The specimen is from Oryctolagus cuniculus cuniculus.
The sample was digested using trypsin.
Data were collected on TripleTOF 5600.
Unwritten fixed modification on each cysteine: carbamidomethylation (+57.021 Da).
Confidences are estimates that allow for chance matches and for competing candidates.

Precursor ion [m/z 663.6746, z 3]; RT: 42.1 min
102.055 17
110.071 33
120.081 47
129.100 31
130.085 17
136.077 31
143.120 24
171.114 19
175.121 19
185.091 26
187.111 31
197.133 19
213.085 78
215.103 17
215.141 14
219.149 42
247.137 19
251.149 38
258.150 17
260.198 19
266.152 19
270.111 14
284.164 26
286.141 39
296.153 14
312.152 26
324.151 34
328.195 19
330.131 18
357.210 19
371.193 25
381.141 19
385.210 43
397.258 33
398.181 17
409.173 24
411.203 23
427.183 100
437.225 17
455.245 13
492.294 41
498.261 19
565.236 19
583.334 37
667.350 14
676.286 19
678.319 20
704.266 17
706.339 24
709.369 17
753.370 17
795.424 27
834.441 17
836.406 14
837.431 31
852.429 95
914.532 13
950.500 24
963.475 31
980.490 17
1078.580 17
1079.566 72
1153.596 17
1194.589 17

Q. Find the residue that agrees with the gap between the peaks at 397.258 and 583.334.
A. Measured gap 186.076 versus residue mass 186.079: a match to tryptophan (W).

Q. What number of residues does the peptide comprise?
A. 18 residues in total.

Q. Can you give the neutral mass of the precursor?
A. Mass (neutral) 1988.002 Da, computed as (m/z − 1.00728) × 3.

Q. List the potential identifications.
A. VGIDVPDVDVQGPDWHLK
Estimated confidence: almost certain, 99%

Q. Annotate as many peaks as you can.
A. 110.071 -> Imm-H, 129.100 -> a2, 130.085 -> y1-NH3, 260.198 -> y2, 270.111 -> int GPD, 286.141 -> int GID, 312.152 -> int DVP, 330.131 -> int DVD, 357.210 -> a4, 385.210 -> b4, 397.258 -> y3, 427.183 -> int DVPD, 437.225 -> int WHL, 583.334 -> y4, 753.370 -> y13(2+), 795.424 -> b8, 834.441 -> y7-H2O, 852.429 -> y7, 963.475 -> y8-NH3, 980.490 -> y8, 1079.566 -> y9, 1194.589 -> b12

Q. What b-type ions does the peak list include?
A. b4, b8 and b12.

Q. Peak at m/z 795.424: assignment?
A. The peak at m/z 795.424 comes from b8, that is, the first 8 residues (VGIDVPDV), charge 1+.